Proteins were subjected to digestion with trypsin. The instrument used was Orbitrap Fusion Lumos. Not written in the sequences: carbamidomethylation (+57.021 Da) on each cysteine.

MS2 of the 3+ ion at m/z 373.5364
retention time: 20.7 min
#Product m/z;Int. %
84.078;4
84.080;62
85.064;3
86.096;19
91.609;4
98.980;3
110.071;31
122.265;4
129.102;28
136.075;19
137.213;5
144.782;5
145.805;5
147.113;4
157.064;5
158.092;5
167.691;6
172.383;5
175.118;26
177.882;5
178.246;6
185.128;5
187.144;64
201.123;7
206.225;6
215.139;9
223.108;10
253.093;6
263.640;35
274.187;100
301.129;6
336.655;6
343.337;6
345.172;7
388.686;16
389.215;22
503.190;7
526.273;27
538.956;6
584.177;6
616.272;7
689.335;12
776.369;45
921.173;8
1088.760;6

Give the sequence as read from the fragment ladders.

Precursor m/z 373.5364 at 3+ works out to 1117.587 Da neutral mass.

Beginning at water plus a proton (19.018), read the y ions from the C-terminus:
y1 175.118: +156.100 = R
y2 274.187: +99.069 = V
y3 389.215: +115.028 = D
y4 526.273: +137.058 = H
y5 689.335: +163.062 = Y
y6 776.369: +87.034 = S
Beyond the last y ion, up to the whole peptide (MH+): 342.23 = a stretch of undetermined residues

Reading, N- to C-terminus: [342.23 Da]SYHDVR (unresolved stretches are given as masses).

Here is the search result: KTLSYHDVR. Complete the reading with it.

342.23 Da is KTL, whose residues add up to 342.227.
Peptide mass: 1117.588 Da (calculated).

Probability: 99%
Fragment ions: immonium K-NH3 84.08; immonium L/I 86.10; immonium H 110.07; immonium Y 136.08; y1-NH3+ 158.09; y1+ 175.12; internal TL-CO 187.14; internal LS 201.12; internal TL 215.14; internal HD 253.09; y4++ 263.64; y2+ 274.19; internal YH 301.13; y5-NH3++ 336.66; y5++ 345.17; y6++ 388.69; y3+ 389.22; internal SYHD 503.19; y4+ 526.27; y5+ 689.34; y6+ 776.37